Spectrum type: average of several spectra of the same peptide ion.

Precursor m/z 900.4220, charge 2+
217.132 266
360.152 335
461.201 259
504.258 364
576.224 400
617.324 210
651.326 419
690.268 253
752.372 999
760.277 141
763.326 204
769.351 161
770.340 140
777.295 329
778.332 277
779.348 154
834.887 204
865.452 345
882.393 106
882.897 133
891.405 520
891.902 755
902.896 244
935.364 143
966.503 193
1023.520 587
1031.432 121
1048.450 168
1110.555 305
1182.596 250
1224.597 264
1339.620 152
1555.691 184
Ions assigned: 504.258 (y4), 651.326 (y5), 752.372 (y6), 865.452 (y7), 966.503 (y8), 1023.520 (y9), 1110.555 (y10), 1224.597 (y11), 1339.620 (y12), 1555.691 (y14), 834.887 (y15²⁺), 360.152 (b3), 461.201 (b4), 576.224 (b5), 690.268 (b6), 777.295 (b7), 935.364 (b9), 1048.450 (b10), 769.351 (y14-H2O²⁺), 760.277 (b7-NH3), 1031.432 (b10-NH3), 217.132 (a2), 891.405 (parent-H2O²⁺), 891.902 (parent-NH3²⁺)
Best candidate: MIDTDNSGTITFDELK
How sure: very high, 99%
Intensity explained: 82%
Cleavages seen: 12 of 15

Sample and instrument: The sample was prepared from Zea mays. Ions fragmented via CID.